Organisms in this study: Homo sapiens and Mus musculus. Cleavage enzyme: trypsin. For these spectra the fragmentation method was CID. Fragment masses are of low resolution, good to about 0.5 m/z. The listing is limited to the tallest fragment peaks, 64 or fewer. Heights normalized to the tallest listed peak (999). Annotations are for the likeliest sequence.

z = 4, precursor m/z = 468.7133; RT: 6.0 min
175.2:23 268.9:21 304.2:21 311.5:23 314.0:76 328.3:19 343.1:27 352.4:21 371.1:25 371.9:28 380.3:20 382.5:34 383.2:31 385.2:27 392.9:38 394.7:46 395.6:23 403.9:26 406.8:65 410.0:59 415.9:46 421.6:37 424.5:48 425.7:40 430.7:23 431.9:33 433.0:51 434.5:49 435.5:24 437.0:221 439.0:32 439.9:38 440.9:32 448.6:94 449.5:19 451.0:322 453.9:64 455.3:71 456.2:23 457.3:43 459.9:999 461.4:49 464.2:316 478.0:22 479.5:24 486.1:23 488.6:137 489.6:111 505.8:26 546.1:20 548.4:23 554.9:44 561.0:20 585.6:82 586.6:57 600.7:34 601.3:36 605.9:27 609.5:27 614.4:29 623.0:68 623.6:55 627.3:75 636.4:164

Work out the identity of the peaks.
175.2 [y1+] | 304.2 [y2+] | 585.6 [y9++] | 636.4 [y10++] | 601.3 [b3+] | 448.6 [b6++] | 488.6 [y7++ or b7-H2O++] | 464.2 [parent-H2O++++]

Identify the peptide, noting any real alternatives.
  [TMT6plex]-ENQTGHPDHC[Carbamidomethyl]YER 0.99

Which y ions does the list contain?
y1, y2, y9 and y10.